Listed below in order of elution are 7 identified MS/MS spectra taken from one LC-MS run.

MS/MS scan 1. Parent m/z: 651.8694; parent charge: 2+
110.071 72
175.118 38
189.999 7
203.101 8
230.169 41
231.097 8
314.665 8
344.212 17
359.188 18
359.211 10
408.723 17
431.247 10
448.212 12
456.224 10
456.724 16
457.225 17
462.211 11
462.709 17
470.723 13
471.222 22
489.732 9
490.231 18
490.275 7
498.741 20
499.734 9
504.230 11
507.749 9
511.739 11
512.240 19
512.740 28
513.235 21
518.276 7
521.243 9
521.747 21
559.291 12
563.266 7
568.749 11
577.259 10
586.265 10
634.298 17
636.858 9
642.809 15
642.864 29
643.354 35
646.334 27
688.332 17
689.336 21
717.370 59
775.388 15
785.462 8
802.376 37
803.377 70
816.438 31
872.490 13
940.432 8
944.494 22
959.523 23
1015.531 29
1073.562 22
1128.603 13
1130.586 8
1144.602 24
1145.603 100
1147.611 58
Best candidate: (+229.16)-NSSQAVQAIR, 99%
Precursor mass error: -0.9 ppm
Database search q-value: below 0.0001
Interpreted peaks: 175.118 (y1+) | 230.169 (intact tag) | 344.212 (b1+) | 431.247 (b2+) | 490.275 (a3+) | 518.276 (b3+) | 642.864 (p-H2O++) | 643.354 (p-NH3++) | 646.334 (b4+) | 717.370 (b5+) | 785.462 (y7+) | 816.438 (b6+) | 872.490 (y8+) | 944.494 (b7+) | 959.523 (y9+) | 1015.531 (b8+)

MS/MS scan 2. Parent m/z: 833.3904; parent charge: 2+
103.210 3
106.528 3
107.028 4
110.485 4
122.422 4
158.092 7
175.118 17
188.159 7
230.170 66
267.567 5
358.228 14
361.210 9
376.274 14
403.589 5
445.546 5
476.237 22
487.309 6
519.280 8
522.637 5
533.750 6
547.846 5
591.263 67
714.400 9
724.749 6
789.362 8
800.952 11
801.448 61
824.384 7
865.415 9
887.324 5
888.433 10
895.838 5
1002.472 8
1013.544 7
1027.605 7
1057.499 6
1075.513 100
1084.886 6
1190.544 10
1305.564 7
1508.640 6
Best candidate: (+229.16)-MDDPTVNWSSER, 99%
Precursor mass error: -0.3 ppm
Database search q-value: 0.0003
Interpreted peaks: 158.092 (y1-NH3+) | 175.118 (y1+) | 230.170 (intact tag) | 361.210 (b1+) | 476.237 (b2+) | 591.263 (b3+) | 789.362 (b5+) | 824.384 (p-H2O++) | 888.433 (b6+) | 1002.472 (b7+) | 1057.499 (y9-H2O+) | 1075.513 (y9+) | 1190.544 (y10+) | 1305.564 (y11+)

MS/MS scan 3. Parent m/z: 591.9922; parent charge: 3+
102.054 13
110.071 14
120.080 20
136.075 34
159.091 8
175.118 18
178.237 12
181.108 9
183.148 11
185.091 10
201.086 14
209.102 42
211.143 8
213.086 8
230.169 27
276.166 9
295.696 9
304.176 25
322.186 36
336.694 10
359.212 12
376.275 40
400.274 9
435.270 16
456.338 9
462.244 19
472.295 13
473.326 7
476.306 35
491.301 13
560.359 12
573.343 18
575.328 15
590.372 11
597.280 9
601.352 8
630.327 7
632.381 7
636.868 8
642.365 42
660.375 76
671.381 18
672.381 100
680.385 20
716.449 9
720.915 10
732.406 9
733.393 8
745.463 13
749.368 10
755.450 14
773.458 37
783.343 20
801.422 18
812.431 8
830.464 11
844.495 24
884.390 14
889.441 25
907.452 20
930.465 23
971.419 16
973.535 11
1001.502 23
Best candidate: (+229.16)-ELTSIAEEPLWTR, 99%
Precursor mass error: +2.0 ppm
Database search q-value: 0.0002
Interpreted peaks: 102.054 (E immonium) | 159.091 (W immonium) | 175.118 (y1+) | 183.148 (internal PL-CO) | 201.086 (internal AE) | 211.143 (internal PL) | 230.169 (intact tag) | 276.166 (y2+) | 336.694 (y5++) | 359.212 (b1+) | 462.244 (y3+) | 472.295 (b2+) | 573.343 (b3+) | 575.328 (y4+) | 632.381 (a4+) | 642.365 (b4-H2O+) | 660.375 (b4+) | 672.381 (y5+) | 745.463 (a5+) | 755.450 (b5-H2O+) | 773.458 (b5+) | 801.422 (y6+) | 844.495 (b6+) | 930.465 (y7+) | 973.535 (b7+) | 1001.502 (y8+)

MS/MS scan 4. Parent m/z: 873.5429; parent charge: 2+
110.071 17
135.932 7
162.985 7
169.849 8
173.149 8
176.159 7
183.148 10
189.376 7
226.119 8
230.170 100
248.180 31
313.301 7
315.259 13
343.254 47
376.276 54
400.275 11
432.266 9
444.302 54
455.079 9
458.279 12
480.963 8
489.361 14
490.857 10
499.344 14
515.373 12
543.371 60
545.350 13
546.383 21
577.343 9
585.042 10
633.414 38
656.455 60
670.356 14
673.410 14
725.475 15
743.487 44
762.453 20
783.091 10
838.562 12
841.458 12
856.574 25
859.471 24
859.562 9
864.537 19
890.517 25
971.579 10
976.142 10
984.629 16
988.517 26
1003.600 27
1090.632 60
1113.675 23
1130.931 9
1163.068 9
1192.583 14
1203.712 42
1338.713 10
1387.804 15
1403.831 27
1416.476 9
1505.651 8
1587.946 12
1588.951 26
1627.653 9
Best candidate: (+229.16)-LTVLSLQESGLK(+229.16), 99%
Precursor mass error: +0.5 ppm
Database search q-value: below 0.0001
Interpreted peaks: 230.170 (intact tag) | 315.259 (a1+) | 343.254 (b1+) | 376.276 (y1+) | 444.302 (b2+) | 489.361 (y2+) | 515.373 (a3+) | 543.371 (b3+) | 546.383 (y3+) | 633.414 (y4+) | 656.455 (b4+) | 725.475 (b5-H2O+) | 743.487 (b5+) | 762.453 (y5+) | 838.562 (b6-H2O+) | 856.574 (b6+) | 864.537 (p-H2O++) | 890.517 (y6+) | 984.629 (b7+) | 1003.600 (y7+) | 1090.632 (y8+) | 1113.675 (b8+) | 1203.712 (y9+) | 1403.831 (y11+)

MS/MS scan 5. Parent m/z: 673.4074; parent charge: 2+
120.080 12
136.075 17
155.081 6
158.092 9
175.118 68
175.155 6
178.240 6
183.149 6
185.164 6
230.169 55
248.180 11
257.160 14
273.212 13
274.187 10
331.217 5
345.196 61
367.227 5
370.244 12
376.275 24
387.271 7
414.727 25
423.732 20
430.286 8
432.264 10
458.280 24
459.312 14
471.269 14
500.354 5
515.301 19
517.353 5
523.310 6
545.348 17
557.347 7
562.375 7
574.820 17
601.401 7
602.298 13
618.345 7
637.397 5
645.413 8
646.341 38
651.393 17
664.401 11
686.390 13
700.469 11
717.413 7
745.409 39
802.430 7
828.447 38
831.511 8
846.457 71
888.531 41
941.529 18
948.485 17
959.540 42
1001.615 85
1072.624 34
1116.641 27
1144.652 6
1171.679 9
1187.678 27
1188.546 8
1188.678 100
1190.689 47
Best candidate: (+229.16)-DLGMVTILVR, 99%
Precursor mass error: +0.0 ppm
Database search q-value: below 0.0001
Interpreted peaks: 158.092 (y1-NH3+) | 175.118 (y1+) | 230.169 (intact tag) | 257.160 (y2-NH3+) | 274.187 (y2+) | 345.196 (b1+) | 370.244 (y3-NH3+) | 387.271 (y3+) | 430.286 (a2+) | 458.280 (b2+) | 500.354 (y4+) | 515.301 (b3+) | 601.401 (y5+) | 618.345 (a4+) | 646.341 (b4+) | 664.401 (p-H2O++) | 700.469 (y6+) | 717.413 (a5+) | 745.409 (b5+) | 828.447 (b6-H2O+) | 831.511 (y7+) | 846.457 (b6+) | 888.531 (y8+) | 941.529 (b7-H2O+) | 959.540 (b7+) | 1001.615 (y9+) | 1072.624 (b8+)

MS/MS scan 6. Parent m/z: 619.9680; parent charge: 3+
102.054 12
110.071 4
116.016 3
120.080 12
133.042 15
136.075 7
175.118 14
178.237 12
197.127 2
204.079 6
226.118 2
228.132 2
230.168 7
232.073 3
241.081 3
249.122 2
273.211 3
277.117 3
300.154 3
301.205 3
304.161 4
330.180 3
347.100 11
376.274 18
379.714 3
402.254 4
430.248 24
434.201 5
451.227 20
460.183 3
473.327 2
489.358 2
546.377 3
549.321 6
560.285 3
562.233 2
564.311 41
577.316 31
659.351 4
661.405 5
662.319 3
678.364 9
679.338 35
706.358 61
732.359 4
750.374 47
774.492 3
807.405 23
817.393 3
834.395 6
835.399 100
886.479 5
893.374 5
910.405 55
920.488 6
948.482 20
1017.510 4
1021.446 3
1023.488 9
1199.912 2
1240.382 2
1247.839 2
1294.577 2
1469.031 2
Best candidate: (+229.16)-AEFEELC(+57.02)ADLFER, 99%
Precursor mass error: +0.2 ppm
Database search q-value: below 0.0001
Interpreted peaks: 102.054 (E immonium) | 120.080 (F immonium) | 133.042 (C(cam) immonium) | 175.118 (y1+) | 204.079 (internal C(+57.02)A-CO) | 226.118 (y3++) | 230.168 (intact tag) | 232.073 (internal C(+57.02)A) | 249.122 (internal EF-CO) | 273.211 (a1+) | 277.117 (internal EF) | 300.154 (internal ADL) | 301.205 (b1+) | 304.161 (y2+) | 347.100 (internal C(+57.02)AD) | 402.254 (a2+) | 430.248 (b2+) | 434.201 (y3-NH3+) | 451.227 (y3+) | 460.183 (internal LC(+57.02)AD) | 549.321 (a3+) | 564.311 (y4+) | 577.316 (b3+) | 678.364 (a4+) | 679.338 (y5+) | 706.358 (b4+) | 732.359 (y6-H2O+) | 750.374 (y6+) | 807.405 (a5+) | 817.393 (b5-H2O+) | 835.399 (b5+) | 893.374 (y7-NH3+) | 910.405 (y7+) | 920.488 (a6+) | 948.482 (b6+) | 1023.488 (y8+) | 1294.577 (b9+)
Further peaks fit a co-eluting peptide: (+229.16)-DSQVVQVVLDGLK(+229.16), 3+, precursor 620.04. Ions: 376.274 (y1+) | 489.358 (y2+) | 546.377 (y3+) | 560.285 (b3+) | 659.351 (b4+) | 661.405 (y4+) | 774.492 (y5+) | 886.479 (b6+)

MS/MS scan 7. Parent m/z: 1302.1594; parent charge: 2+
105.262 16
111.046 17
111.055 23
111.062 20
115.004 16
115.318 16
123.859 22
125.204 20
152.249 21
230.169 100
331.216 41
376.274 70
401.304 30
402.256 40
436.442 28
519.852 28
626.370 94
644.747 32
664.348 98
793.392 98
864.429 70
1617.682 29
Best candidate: (+229.16)-TAFDEAIAELDTLNEDSYK(+229.16), 90%
Precursor mass error: -0.5 ppm
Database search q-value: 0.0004
Interpreted peaks: 230.169 (intact tag) | 331.216 (b1+) | 376.274 (y1+) | 402.256 (b2+) | 626.370 (y3+) | 664.348 (b4+) | 793.392 (b5+) | 864.429 (b6+)

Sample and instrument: Biological source: Felis catus. The sample: material: kidney cortex. The digesting enzyme was trypsin. Measured on Orbitrap Fusion Lumos.